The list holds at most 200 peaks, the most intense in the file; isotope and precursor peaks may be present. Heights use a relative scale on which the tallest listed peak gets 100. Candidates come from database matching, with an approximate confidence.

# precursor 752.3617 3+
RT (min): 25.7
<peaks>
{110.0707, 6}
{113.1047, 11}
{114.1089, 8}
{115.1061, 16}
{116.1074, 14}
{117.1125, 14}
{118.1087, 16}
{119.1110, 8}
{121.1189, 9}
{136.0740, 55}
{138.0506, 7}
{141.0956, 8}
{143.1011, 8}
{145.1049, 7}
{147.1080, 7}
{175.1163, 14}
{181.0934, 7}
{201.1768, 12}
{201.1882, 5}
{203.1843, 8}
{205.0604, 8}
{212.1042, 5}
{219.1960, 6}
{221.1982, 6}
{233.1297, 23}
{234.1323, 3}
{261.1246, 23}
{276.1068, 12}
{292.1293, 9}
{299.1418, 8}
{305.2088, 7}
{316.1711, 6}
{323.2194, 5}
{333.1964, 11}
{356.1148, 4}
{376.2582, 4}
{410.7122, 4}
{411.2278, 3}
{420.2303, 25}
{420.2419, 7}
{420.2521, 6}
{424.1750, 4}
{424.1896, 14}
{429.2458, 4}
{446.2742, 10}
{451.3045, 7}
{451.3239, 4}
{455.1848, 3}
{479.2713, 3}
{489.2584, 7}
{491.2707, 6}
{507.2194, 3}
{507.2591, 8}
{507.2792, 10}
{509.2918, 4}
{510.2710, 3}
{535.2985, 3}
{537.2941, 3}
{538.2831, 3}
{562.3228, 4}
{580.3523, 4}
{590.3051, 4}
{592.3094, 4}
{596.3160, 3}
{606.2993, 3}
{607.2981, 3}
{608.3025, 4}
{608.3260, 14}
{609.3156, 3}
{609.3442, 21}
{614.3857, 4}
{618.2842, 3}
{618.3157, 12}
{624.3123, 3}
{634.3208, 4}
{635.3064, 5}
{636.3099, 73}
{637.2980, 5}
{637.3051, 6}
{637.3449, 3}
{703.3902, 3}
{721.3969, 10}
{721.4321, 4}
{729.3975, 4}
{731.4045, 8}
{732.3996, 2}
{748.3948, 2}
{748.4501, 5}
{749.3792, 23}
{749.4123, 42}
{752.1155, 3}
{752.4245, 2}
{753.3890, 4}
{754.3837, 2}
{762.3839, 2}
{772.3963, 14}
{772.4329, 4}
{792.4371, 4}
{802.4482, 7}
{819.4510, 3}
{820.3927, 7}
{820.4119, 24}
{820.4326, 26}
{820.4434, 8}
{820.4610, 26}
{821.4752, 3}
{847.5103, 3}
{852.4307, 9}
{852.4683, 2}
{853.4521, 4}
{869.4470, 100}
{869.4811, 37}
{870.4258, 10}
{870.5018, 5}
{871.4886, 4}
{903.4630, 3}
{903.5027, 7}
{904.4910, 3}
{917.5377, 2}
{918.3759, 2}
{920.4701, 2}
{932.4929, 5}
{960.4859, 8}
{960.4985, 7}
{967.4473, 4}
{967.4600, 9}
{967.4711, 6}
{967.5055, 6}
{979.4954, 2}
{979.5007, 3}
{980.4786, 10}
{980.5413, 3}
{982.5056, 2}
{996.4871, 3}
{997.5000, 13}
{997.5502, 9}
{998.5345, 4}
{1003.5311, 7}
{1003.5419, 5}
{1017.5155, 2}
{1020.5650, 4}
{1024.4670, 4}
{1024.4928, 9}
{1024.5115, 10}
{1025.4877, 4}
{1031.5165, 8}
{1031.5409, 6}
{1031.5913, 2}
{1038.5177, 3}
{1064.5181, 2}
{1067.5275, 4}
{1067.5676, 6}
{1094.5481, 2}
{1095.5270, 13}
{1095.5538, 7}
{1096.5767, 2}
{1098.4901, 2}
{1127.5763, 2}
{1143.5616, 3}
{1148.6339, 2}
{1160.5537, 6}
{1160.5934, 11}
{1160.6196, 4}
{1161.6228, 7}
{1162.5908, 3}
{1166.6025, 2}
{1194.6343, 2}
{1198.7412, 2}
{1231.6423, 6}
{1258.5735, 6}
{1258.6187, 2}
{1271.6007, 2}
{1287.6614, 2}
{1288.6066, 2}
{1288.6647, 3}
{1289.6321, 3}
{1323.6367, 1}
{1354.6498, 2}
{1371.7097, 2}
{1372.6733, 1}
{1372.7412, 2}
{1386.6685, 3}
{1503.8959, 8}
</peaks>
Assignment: (itraq8)-DSEIAM(ox)GAYQPYYLSAR [firm]
Mods: an iTRAQ 8-plex tag on the N-terminus and oxidation on M6
Elemental formula: C93[13C]7H151N24[15N]O32S
Precursor neutral mass: 2254.063 Da
Fragment assignments:
* 113.1047 = tag reporter
* 114.1089 = tag reporter
* 115.1061 = tag reporter
* 116.1074 = tag reporter
* 117.1125 = tag reporter
* 118.1087 = tag reporter
* 119.1110 = tag reporter
* 121.1189 = tag reporter
* 136.0740 = imm(Y)
* 175.1163 = y1
* 233.1297 = int. PY-28
* 234.1323 = int. PY-28 iso1
* 261.1246 = int. PY
* 292.1293 = int. YQ
* 420.2419 = b1
* 429.2458 = y4-17
* 446.2742 = y4
* 479.2713 = a2
* 489.2584 = b2-18
* 507.2792 = b2
* 592.3094 = y5-17
* 608.3260 = a3
* 609.3442 = y5
* 618.3157 = b3-18
* 636.3099 = b3
* 721.3969 = a4
* 749.4123 = b4
* 772.3963 = y6
* 792.4371 = a5
* 820.4326 = b5
* 852.4307 = y7-17
* 869.4470 = y7
* 960.4859 = b7-64
* 967.4711 = b6
* 979.4954 = y8-18
* 980.4786 = y8-17
* 997.5000 = y8
* 1024.4928 = b7
* 1025.4877 = b7 iso1
* 1067.5275 = a8
* 1095.5270 = b8
* 1143.5616 = y9-17
* 1160.5537 = y9
* 1258.5735 = b9
* 1271.6007 = y11-17
* 1288.6066 = y11
* 1386.6685 = b10

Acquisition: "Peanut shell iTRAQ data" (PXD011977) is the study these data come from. The sample is from Arachis hypogaea. Sample conditions: run type: fraction series; material: shell; extract: high-pH reversed-phase peptide fraction; itraq channels: mixed treatment conditions. The digesting enzyme was trypsin. MS/MS acquired on TripleTOF 5600.